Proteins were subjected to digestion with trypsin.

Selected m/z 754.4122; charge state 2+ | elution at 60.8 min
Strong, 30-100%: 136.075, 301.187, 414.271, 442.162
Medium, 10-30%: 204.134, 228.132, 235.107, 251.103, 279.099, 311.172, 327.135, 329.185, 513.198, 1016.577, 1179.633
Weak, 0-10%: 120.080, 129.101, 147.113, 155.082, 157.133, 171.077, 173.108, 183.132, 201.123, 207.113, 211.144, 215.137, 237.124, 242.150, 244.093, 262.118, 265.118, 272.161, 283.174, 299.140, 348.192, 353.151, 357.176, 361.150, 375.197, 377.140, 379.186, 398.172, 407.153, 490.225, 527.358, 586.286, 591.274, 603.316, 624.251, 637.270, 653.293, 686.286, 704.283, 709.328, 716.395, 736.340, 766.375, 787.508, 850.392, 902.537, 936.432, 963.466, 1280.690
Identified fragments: y1 147.113; y2 204.134; y3 301.187; y4 414.271; y5 527.358; y7 787.508; y8 902.537; y9 1016.577; y10 1179.633; y11 1280.690; b3 228.132; b4 329.185; y1-H2O 129.101; b4-H2O 311.172; b7-NH3 704.283; b9-H2O 963.466; PG internal 155.082; LP internal 211.144; LT internal 215.137; TY-CO internal 237.124; TY internal 265.118; GLT internal 272.161; imm. F 120.080; imm. Y 136.075
ID: GGLTYNDFLILPGK
Est. probability: 99%
PTMs: none; Matched intensity: 54%; Bond coverage: 10 of 13; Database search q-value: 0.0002; Measured neutral mass: 1506.810 Da